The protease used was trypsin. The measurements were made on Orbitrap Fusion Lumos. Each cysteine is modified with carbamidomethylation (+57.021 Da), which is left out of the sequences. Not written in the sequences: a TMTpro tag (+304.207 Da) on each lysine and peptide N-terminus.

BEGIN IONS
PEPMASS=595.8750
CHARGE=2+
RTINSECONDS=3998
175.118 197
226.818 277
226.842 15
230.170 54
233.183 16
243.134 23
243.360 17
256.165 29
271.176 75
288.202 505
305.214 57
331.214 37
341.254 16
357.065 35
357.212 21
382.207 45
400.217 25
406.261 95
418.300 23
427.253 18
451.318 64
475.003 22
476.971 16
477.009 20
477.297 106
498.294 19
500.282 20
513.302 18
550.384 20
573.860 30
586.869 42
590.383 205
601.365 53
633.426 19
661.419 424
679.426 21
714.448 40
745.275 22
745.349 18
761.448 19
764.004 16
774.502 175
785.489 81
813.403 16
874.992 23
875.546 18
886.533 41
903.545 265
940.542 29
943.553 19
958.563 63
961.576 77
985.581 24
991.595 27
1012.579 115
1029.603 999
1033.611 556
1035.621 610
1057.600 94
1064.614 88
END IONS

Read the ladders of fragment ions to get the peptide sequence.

Precursor m/z 595.8750, charge 2+, neutral mass 1189.735 Da.

From a start of water plus a proton (19.018), the y ions read from the C-terminal end:
y1 175.118: +156.100 = R
y2 288.202: +113.084 = L/I
y? 601.365: +313.163 = an open gap
y? 714.448: +113.083 = L/I
y? 785.489: +71.041 = A
The last y ion falls 405.25 short of MH+, which corresponds to T with the terminal +304.21

The b series is read from the N-terminus and starts from a proton (1.007):
b1 406.261: +405.254 = T with the terminal +304.21
b2 477.297: +71.036 = A
b3 590.383: +113.086 = L/I
b4 661.419: +71.036 = A
b5 774.502: +113.083 = L/I
b6 903.545: +129.043 = E
From the last b ion up to MH+ less water: 269.19 = possibly L/I + R (order not shown)

The peptide comes out as TALAIELR, calculated mass 1189.736 Da. These steps cannot tell L from I.

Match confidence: 99%
Annotated peaks: y1 at 175.118, y2 at 288.202, y5 at 601.365, y6 at 714.448, y7 at 785.489, b1 at 406.261, b2 at 477.297, b3 at 590.383, b4 at 661.419, b5 at 774.502, b6 at 903.545, y2-NH3 at 271.176, y3-NH3 at 400.217, y4-NH3 at 513.302, a4 at 633.426, a6 at 875.546, prec-H2O²⁺ at 586.869, internal ALA at 256.165, internal LAIE at 427.253, intact tag at 305.214